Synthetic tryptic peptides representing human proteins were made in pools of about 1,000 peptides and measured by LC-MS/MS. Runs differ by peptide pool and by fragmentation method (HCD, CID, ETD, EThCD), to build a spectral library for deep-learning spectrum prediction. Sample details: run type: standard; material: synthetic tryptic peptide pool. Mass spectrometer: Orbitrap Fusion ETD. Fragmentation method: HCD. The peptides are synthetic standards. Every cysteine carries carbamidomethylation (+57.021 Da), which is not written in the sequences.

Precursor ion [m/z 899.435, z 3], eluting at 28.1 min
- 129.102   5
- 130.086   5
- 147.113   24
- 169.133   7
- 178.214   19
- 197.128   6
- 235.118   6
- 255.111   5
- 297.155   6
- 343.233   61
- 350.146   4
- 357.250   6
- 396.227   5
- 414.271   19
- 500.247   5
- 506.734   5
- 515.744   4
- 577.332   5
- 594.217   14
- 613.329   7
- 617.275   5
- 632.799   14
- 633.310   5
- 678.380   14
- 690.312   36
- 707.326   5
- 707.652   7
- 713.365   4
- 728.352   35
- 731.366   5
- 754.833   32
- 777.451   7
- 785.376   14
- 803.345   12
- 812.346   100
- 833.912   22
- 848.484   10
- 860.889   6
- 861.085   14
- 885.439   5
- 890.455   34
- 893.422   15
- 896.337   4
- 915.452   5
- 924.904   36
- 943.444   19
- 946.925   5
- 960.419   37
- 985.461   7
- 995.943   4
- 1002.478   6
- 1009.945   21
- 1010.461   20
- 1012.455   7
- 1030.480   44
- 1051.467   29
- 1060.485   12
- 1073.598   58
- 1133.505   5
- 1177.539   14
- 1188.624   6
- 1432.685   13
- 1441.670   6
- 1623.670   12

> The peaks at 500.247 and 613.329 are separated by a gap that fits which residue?
Peak-to-peak difference 113.082; matches leucine or isoleucine (L/I), residue mass 113.084.

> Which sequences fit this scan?
DRVELDSQSPHDEDPQAVTYAPVK
How sure: 99%

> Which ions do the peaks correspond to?
147.113  y1
343.233  y3
414.271  y4
577.332  y5
678.380  y6
777.451  y7
848.484  y8
1073.598  y10
1188.624  y11
1432.685  y13
785.376  y14 2+
833.912  y15 2+
861.085  y23 3+
500.247  b4
613.329  b5
728.352  b6
943.444  b8
1030.480  b9
515.744  b9 2+
632.799  b11 2+
690.312  b12 2+
754.833  b13 2+
1623.670  b14
812.346  b14 2+
924.904  b16 2+
960.419  b17 2+
1009.945  b18 2+
1060.485  b19 2+
1177.539  b21 2+
129.102  y1-H2O
130.086  y1-NH3
255.111  b2-NH3
1012.455  b9-H2O
506.734  b9-H2O 2+
803.345  b14-H2O 2+
1051.467  b19-H2O 2+
1133.505  b20-NH3 2+
915.452  a8
1002.478  a9
893.422  precursor-H2O 3+
169.133  PV-CO internal
197.128  PV internal
235.118  PH internal
297.155  PQA internal
350.146  PHD internal
396.227  PQAV internal
594.217  PHDED internal
633.310  b11 2+ isotope
1010.461  b18 2+ isotope